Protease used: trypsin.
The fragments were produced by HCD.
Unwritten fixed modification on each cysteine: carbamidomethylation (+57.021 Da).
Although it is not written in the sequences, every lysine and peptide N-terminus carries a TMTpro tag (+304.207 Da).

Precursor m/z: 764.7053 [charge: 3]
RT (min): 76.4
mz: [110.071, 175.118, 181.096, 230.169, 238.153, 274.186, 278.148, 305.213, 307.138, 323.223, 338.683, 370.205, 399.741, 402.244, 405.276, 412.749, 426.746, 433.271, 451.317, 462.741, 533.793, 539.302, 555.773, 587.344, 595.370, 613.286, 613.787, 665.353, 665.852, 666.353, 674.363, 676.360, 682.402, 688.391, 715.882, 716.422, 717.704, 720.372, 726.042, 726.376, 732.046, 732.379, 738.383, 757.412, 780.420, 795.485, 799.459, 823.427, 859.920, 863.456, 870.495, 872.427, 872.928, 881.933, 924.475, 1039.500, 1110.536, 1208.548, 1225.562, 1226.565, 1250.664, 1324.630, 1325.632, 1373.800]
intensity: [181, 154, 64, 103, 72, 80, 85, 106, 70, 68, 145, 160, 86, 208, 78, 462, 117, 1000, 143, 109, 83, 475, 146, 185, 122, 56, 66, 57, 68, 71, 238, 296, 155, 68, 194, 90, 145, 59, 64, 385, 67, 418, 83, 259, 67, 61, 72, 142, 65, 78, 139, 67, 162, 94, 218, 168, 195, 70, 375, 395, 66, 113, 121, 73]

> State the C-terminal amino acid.
Arginine, symbol R.

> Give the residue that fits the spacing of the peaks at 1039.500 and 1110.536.
The spacing comes out at 71.036. That corresponds to alanine (A), residue mass 71.037.

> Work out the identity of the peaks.
175.118 (y1 +R) | 274.186 (y2 +V) | 402.244 (y3 +Q) | 539.302 (y4 +H) | 676.360 (y5 +H) | 338.683 (y5^2+) | 823.427 (y6 +F) | 924.475 (y7 +T) | 462.741 (y7^2+) | 1039.500 (y8 +D) | 1110.536 (y9 +A) | 555.773 (y9^2+) | 1225.562 (y10 +D) | 613.286 (y10^2+) | 1324.630 (y11 +V) | 433.271 (b1 +Q) | 587.344 (b3 +PG) | 688.391 (b4 +T) | 1208.548 (y10-NH3) | 757.412 (b5-H3PO4) | 870.495 (b6-H3PO4) | 405.276 (a1) | 732.046 (p-H3PO4^3+) | 110.071 (immonium H) | 305.213 (cleaved tag) | 613.787 (y10^2+ isotope) | 1226.565 (y10 isotope) | 1325.632 (y11 isotope)

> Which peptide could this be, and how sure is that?
QPGTS[+79.9663]LVDADTFHHQVR
Est. probability: 0.98

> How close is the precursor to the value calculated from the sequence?
Referenced to the computed m/z of 764.7080, the error is -3.5 ppm.

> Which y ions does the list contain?
y1, y2, y3, y4, y5, y6, y7, y8, y9, y10 and y11.

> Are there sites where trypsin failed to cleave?
It has none.